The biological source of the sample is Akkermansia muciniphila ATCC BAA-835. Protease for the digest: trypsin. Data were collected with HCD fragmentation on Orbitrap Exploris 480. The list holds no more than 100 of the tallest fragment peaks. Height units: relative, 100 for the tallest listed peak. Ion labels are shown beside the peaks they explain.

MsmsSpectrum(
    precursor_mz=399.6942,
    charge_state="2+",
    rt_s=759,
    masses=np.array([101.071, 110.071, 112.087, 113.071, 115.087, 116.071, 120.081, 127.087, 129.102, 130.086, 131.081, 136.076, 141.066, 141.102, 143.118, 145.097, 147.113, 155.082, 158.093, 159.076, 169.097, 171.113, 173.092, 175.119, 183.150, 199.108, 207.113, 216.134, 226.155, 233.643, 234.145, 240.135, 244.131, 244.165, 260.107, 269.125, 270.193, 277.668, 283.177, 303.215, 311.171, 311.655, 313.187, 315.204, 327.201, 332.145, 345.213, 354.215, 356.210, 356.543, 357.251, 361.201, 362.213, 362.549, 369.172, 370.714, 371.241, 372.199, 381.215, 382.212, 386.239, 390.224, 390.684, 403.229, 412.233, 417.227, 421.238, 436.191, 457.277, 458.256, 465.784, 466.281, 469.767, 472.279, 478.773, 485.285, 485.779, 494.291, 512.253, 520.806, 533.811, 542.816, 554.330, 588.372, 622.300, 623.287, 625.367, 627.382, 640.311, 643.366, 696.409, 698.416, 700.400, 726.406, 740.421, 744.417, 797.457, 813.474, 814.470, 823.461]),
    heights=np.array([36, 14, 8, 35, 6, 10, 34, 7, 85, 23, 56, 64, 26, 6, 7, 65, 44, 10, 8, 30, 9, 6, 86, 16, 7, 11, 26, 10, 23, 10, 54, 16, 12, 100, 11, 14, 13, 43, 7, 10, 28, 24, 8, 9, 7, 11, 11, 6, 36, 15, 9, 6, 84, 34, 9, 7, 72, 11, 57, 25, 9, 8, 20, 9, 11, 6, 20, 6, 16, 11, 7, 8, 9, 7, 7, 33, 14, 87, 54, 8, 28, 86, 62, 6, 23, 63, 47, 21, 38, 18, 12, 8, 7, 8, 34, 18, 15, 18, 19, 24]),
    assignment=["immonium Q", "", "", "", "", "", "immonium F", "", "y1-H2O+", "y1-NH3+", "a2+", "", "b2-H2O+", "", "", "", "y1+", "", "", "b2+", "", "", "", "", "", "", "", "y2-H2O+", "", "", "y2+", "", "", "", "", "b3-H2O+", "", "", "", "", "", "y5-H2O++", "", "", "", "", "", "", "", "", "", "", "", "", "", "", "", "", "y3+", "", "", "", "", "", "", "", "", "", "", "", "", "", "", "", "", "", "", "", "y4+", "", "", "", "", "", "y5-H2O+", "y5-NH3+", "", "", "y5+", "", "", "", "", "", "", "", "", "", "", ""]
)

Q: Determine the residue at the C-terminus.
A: Lysine, K.

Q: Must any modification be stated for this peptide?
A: No.

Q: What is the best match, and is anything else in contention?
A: GTQMFSK
Confidence in the match: 99%

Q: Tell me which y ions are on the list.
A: y1, y2, y3, y4 and y5.